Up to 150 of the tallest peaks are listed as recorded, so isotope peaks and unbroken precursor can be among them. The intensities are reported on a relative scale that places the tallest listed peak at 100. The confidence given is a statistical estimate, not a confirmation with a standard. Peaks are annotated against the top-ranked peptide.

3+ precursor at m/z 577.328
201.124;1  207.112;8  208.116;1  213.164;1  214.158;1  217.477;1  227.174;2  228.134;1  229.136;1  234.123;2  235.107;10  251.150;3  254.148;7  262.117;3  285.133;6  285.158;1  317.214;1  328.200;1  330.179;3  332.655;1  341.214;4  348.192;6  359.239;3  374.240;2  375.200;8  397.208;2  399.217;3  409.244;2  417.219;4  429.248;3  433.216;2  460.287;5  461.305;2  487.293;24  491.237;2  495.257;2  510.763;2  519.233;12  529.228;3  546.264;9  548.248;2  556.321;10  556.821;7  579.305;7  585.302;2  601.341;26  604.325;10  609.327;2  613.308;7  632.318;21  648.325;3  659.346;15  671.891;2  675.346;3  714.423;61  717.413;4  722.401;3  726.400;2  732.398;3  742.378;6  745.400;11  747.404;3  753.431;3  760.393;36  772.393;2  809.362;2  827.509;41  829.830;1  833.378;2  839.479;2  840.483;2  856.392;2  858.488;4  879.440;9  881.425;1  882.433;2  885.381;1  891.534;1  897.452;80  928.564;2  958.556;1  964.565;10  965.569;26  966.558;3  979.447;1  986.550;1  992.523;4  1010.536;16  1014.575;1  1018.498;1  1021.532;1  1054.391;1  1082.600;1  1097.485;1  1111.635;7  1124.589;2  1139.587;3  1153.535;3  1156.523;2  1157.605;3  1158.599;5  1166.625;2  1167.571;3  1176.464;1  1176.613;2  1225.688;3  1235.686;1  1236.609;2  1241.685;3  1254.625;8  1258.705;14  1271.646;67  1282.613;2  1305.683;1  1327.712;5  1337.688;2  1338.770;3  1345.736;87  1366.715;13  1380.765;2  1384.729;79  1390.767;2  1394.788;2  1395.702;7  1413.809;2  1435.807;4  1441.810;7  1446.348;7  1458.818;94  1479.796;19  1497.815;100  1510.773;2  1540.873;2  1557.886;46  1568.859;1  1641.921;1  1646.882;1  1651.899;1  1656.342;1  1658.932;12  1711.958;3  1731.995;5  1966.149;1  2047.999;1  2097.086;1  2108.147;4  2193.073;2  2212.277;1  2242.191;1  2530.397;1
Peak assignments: 1458.818 (y(13)) | 1345.736 (y(12)) | 714.423 (y(7)) | 1557.886 (y(14)) | 827.509 (y(8)) | 601.341 (y(6)) | 487.293 (y(5)) | 1258.705 (y(11)) | 1658.932 (y(15)) | 519.233 (int SFFH) | 556.321 (y(10)^2) | 964.565 (y(9)) | 254.148 (b(3)-H2O) | 1111.635 (y(10)) | 556.821 (y(10)^2 iso1) | 348.192 (int LSF) | 359.239 (y(3)) | 1241.685 (y(11)-NH3) | 330.179 (int LSF-H2O) | 495.257 (int LSFF) | 1540.873 (y(14)-NH3) | 285.158 (int LNG) | 1641.921 (y(15)-NH3)
Proposed peptide: ATVLSFFHILNGAALR
Match confidence: 99%
Modifications: none | Theoretical neutral mass: 1728.9675 Da | Explained intensity: 37% | Residues the ladder does not order: G12-A13, A14-R16

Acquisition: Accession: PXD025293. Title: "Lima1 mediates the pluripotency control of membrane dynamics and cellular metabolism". The sample was taken from Mus musculus. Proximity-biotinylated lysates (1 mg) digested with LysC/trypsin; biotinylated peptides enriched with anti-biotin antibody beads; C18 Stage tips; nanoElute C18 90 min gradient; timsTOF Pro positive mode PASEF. Sample details: treatment: proximity-dependent biotinylation of Lima1 interactors; extract: anti-biotin antibody enrichment of biotinylated peptides. Proteins were cut into peptides with trypsin. Instrument = timsTOF Pro. The software merged each recognised isotope cluster into one peak at charge 1.